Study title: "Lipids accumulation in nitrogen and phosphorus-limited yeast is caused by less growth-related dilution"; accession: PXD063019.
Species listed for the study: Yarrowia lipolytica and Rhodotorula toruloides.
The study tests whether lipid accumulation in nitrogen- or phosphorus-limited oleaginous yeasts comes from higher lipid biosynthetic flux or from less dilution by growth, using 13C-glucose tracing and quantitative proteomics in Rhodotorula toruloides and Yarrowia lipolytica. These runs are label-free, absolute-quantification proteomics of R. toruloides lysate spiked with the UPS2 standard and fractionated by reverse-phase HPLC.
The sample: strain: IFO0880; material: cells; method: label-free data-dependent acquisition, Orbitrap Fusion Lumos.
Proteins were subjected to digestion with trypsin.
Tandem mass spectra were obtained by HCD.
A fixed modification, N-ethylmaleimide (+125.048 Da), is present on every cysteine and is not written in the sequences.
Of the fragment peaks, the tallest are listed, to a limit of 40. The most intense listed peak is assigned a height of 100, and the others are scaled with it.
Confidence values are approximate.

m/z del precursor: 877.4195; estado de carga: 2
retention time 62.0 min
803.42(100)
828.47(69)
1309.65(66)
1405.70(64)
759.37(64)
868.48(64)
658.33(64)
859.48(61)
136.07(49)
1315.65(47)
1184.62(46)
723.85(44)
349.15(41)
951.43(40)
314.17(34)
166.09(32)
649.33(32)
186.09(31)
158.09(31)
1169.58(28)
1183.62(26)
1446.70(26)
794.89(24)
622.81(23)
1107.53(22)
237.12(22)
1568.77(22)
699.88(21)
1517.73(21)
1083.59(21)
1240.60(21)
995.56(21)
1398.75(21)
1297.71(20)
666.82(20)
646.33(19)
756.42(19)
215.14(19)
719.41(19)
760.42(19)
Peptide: NAYGGALRPGEGTAMAAF
How sure: near certain
Competing matches: n/a
Chemical formula: C76H116N22O24S | Error: -0.5 ppm | Share of listed intensity explained: 57% | Cleavages seen: 10 of 17 | Peptide ends: one end was not made by the enzyme | Order not fixed by the main ion series: N1-A2, A6-L7, P9-T13
Labelled peaks: {"136.07": "Imm-Y", "158.09": "a2", "166.09": "y1", "186.09": "b2", "237.12": "y2", "349.15": "b3", "622.81": "b13++", "646.33": "y13++", "649.33": "b14-H2O++", "658.33": "b14++", "723.85": "b15++", "759.37": "b16++", "794.89": "b17++", "803.42": "b8", "951.43": "y10", "1107.53": "y11", "1315.65": "b14", "1405.70": "y15", "1446.70": "b15", "1517.73": "b16", "1568.77": "y16"}